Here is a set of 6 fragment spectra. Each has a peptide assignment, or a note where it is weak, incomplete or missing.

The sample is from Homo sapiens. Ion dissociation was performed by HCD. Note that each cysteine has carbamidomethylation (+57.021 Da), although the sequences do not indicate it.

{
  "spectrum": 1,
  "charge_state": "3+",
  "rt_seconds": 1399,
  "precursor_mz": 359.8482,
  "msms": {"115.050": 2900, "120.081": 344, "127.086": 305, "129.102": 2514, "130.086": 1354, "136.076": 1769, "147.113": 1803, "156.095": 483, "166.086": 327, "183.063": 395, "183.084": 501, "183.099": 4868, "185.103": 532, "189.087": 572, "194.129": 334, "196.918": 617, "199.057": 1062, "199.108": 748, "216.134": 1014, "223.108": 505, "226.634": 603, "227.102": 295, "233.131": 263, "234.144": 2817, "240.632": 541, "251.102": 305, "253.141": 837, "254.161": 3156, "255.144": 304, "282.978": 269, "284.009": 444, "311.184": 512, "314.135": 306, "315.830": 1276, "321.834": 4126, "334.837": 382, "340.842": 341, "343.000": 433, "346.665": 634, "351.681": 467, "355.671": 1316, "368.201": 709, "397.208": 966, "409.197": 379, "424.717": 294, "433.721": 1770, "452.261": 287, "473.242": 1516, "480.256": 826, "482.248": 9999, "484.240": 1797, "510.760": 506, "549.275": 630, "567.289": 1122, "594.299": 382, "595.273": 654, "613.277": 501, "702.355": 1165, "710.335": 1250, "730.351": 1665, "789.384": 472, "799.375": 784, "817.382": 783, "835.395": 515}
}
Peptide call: GGPRPESYSK
Chance of being right: 0.99
Ion assignments: 115.050: b2 | 129.102: y1-H2O | 130.086: y1-NH3 | 136.076: imm. Y | 147.113: y1 | 199.108: y3++ | 216.134: y2-H2O | 223.108: internal SY-CO | 227.102: internal PE | 233.131: b5++ | 234.144: y2 | 251.102: internal SY | 254.161: internal PR | 311.184: internal GPR | 314.135: internal PES | 321.834: y8+++ | 340.842: y9+++ | 346.665: y6-H2O++ | 355.671: y6++ | 368.201: b4 | 397.208: y3 | 424.717: y7-H2O++ | 433.721: y7++ | 473.242: y8-H2O++ | 480.256: internal PRPE | 482.248: y8++ | 484.240: y4 | 510.760: y9++ | 567.289: internal PRPES | 594.299: b6 | 595.273: y5-H2O | 613.277: y5 | 710.335: y6 | 730.351: internal PRPESY

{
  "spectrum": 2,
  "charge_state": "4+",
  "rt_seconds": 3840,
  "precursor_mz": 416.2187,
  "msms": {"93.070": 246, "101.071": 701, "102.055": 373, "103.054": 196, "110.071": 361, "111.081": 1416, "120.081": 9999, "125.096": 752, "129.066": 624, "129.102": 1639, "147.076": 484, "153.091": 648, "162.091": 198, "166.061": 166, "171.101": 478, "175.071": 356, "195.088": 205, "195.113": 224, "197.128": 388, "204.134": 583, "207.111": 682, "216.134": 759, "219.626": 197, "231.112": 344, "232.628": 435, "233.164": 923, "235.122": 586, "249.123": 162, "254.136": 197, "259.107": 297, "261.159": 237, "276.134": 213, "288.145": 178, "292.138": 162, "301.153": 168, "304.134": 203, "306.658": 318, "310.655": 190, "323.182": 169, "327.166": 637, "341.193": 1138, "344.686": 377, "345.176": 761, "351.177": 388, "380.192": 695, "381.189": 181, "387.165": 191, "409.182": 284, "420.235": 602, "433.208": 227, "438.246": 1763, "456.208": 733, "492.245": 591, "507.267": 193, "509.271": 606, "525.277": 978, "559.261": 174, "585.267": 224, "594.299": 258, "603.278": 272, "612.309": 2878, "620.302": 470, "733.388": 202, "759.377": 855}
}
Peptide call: [Acetyl]-KSKEFQLFSSPHGK
Chance of being right: 0.85
Other possibilities: something unlisted (0.15)
Ion assignments: 101.071: imm. Q | 102.055: imm. E | 110.071: imm. H | 120.081: imm. F | 129.102: y1-H2O | 147.076: internal SS-CO | 171.101: y3++ | 175.071: internal SS | 195.088: internal HG | 204.134: y2 | 216.134: internal SK | 219.626: y4++ | 233.164: internal LF-CO | 254.136: y5-H2O++ | 261.159: internal LF | 276.134: internal FQ | 292.138: internal PHG | 306.658: y6++ | 323.182: y3-H2O | 327.166: internal SKE-H2O | 341.193: y3 | 345.176: internal SKE | 380.192: y7++ | 409.182: internal SSPH | 420.235: y4-H2O | 438.246: y4 | 492.245: y9-NH3++ | 507.267: y5-H2O | 525.277: y5 | 594.299: y6-H2O | 612.309: y6 | 759.377: y7

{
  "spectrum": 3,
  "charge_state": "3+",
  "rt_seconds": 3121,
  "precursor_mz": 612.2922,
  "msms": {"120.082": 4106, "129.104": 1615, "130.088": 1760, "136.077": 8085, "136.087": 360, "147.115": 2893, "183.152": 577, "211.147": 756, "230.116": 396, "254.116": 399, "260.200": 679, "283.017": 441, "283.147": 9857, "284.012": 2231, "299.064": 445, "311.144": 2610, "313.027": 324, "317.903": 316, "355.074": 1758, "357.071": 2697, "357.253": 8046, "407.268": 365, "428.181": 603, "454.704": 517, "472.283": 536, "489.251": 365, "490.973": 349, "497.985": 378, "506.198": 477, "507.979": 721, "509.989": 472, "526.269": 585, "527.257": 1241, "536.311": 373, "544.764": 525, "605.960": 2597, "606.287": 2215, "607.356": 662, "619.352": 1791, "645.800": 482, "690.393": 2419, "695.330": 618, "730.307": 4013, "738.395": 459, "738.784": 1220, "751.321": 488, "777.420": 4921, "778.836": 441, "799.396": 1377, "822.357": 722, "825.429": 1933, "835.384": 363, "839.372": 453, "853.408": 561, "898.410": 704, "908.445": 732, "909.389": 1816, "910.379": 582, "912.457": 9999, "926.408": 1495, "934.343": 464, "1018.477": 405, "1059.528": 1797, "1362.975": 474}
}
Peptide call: [Acetyl]-EANQKYFSSMAEFLK
Chance of being right: 0.90
Ion assignments: 120.082: imm. F | 129.104: y1-H2O | 130.088: y1-NH3 | 136.077: imm. Y | 147.115: y1 | 260.200: y2 | 407.268: y3 | 526.269: internal KYFS | 536.311: y4 | 607.356: y5 | 738.395: y6 | 825.429: y7 | 912.457: y8 | 1059.528: y9

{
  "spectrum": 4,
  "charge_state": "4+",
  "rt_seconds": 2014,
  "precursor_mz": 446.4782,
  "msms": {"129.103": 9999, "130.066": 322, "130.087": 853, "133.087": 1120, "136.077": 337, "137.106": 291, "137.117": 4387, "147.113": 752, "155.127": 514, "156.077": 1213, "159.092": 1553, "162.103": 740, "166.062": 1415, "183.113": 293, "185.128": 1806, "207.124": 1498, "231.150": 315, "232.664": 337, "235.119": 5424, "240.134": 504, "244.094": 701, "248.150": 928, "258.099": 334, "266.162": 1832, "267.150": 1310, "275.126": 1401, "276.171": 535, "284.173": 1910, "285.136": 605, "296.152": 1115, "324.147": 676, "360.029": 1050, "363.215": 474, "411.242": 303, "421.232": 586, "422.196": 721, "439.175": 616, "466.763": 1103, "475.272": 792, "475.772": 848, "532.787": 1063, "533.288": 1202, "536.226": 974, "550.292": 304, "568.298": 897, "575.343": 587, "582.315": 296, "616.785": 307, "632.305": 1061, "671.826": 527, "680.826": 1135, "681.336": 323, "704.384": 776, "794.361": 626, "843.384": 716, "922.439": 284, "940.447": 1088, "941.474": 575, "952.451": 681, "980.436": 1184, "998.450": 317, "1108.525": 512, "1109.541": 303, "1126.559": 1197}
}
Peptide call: FFKPHWDEKFHHK
Chance of being right: 0.99
Ion assignments: 129.103: y1-H2O | 130.087: y1-NH3 | 147.113: y1 | 159.092: imm. W | 266.162: y2-H2O | 267.150: a2 | 284.173: y2 | 421.232: y3 | 550.292: y4-H2O | 568.298: y4 | 632.305: y9++ | 671.826: y10-H2O++ | 680.826: y10++ | 922.439: y7-H2O | 940.447: y7 | 1108.525: y8-H2O | 1126.559: y8

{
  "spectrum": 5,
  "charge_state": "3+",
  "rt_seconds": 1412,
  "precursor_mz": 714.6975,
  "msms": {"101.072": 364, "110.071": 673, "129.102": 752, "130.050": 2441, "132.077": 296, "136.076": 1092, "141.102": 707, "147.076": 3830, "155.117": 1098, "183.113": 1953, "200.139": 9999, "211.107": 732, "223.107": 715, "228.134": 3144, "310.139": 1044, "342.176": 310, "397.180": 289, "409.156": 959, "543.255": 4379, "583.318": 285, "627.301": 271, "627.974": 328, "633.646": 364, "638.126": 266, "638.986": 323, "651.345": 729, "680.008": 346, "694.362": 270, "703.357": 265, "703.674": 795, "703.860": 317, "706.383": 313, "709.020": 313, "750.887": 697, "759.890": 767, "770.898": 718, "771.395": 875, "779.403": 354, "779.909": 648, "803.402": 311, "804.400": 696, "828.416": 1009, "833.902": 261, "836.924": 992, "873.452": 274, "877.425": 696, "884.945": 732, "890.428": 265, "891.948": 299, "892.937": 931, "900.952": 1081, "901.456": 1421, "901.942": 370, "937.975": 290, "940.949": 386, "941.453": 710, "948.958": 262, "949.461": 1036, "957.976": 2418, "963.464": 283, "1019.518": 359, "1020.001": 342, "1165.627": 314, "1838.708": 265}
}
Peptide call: NLNQDQQHGRKANKISYQ
Chance of being right: 0.90
Ion assignments: 101.072: imm. Q | 110.071: imm. H | 130.050: y1-NH3 | 136.076: imm. Y | 147.076: y1 | 200.139: a2 | 211.107: b2-NH3 | 228.134: b2 | 310.139: y2 | 342.176: b3 | 638.986: y16+++ | 651.345: y11++ | 706.383: y12-H2O++ | 709.020: prec-NH3+++ | 770.898: y13-NH3++ | 771.395: y13-NH3++ iso1 | 779.403: y13++ | 779.909: y13++ iso1 | 828.416: y14-NH3++ | 836.924: y14++ | 873.452: b15++ | 891.948: y15-H2O++ | 900.952: y15++ | 901.456: y15++ iso1 | 948.958: y16-H2O++ | 949.461: y16-NH3++ | 957.976: y16++

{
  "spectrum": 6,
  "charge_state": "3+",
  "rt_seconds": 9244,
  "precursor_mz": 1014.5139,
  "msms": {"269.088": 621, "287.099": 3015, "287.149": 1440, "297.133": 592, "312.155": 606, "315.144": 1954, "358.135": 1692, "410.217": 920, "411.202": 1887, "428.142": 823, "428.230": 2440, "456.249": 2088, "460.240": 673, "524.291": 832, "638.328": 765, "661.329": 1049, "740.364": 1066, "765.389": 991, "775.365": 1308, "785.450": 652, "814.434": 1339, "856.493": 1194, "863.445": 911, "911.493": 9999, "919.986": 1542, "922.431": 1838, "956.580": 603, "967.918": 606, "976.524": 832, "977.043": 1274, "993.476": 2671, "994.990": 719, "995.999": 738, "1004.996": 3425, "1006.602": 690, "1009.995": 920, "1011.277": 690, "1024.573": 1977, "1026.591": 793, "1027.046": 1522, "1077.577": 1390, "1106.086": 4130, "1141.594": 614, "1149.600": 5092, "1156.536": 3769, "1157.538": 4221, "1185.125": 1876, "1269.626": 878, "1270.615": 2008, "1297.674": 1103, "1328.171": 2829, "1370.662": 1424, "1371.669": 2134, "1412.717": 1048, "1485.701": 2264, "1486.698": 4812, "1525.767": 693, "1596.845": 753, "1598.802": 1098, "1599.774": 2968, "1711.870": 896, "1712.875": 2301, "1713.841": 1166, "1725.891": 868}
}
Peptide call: TRKDGNASGTTLLEALDCILPPTRPTDK isolated at M+1
Chance of being right: 0.60
Other possibilities: TRKDGN[Deamidated]ASGTTLLEALDCILPPTRPTDK (0.25); TR[Deamidated]KDGNASGTTLLEALDCILPPTRPTDK (0.05)
Ion assignments under the best match: 287.099: internal DGN | 358.135: internal DGNA | 456.249: y8++ | 460.240: y4 | 814.434: y7 | 863.445: y15++ | 911.493: y8 | 919.986: y16++ | 976.524: y17++ | 1024.573: y9 | 1027.046: y18++ | 1077.577: y19++ | 1106.086: y20++ | 1149.600: y21++ | 1185.125: y22++ | 1297.674: y11 | 1328.171: y25++ | 1412.717: y12 | 1596.845: y14 | 1725.891: y15